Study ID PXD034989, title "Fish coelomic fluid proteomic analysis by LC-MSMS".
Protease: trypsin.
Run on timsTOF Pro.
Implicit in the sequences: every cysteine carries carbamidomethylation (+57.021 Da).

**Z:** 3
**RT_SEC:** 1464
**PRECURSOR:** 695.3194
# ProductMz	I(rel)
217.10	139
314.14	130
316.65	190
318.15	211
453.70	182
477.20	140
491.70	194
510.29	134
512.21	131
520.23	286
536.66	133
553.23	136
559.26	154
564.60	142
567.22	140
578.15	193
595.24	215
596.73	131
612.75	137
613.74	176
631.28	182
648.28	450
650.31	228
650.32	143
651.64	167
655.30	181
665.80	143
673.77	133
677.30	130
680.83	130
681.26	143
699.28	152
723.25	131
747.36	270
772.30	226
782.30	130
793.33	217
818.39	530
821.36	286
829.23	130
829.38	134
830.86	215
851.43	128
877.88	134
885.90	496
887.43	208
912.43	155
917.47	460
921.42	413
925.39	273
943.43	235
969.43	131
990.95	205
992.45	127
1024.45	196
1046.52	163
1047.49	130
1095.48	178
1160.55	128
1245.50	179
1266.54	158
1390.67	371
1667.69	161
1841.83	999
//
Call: NQAICEAHNEVAVQGQCR
Assignment confidence: 99%
Modified residues: only the fixed ones | Formula: C82H134N30O30S2 | Monoisotopic mass: 2082.9324 Da | Backbone bonds with an ion: 10 of 17 | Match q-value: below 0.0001 | Order not fixed by the main ion series: N1-Q2, C5-H8, G15-R18
Fragment ions: 1841.83 (y16); 818.39 (y7); 885.90 (y15^2+); 917.47 (y8); 648.28 (y5); 921.42 (y16^2+); 520.23 (y4); 747.36 (y6); 453.70 (b8-H2O^2+); 1046.52 (y9); 1266.54 (b11); 912.43 (y16-H2O^2+); 699.28 (b6-NH3); 829.38 (y14^2+); 314.14 (b3); 1160.55 (y10)